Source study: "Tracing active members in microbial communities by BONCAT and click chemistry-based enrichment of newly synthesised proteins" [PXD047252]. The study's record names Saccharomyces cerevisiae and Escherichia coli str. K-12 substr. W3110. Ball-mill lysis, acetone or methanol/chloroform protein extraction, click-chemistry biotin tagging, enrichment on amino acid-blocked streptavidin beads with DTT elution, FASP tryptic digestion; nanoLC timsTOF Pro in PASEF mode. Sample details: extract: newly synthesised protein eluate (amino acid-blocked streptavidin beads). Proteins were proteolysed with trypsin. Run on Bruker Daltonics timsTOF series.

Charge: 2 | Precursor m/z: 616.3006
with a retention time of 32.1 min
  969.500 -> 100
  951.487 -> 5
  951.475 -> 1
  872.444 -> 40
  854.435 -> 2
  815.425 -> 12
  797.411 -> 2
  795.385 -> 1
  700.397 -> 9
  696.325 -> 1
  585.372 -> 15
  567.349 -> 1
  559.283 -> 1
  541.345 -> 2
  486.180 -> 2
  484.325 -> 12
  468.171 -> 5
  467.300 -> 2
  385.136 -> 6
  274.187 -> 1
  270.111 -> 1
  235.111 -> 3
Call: DFPGDDTPIVR
How sure: 99%
Modified residues: none | Chemical formula: C54H82N14O19 | Precursor error: -1.2 ppm | Source protein: Elongation factor Tu (tufA, P0A6N3) | Protein's organism: Escherichia coli | Specificity: one end was not made by the enzyme
Peak labels:
  969.500 -> 100 y9
  951.487 -> 5 y9-H2O
  951.475 -> 1 ?
  872.444 -> 40 y8
  854.435 -> 2 y8-H2O
  815.425 -> 12 y7
  797.411 -> 2 y7-H2O
  795.385 -> 1 ?
  700.397 -> 9 y6
  696.325 -> 1 ?
  585.372 -> 15 y5
  567.349 -> 1 ?
  559.283 -> 1 ?
  541.345 -> 2 ?
  486.180 -> 2 internal PGDDT
  484.325 -> 12 y4
  468.171 -> 5 ?
  467.300 -> 2 y4-NH3
  385.136 -> 6 internal PGDD
  274.187 -> 1 y2
  270.111 -> 1 internal PGD
  235.111 -> 3 ?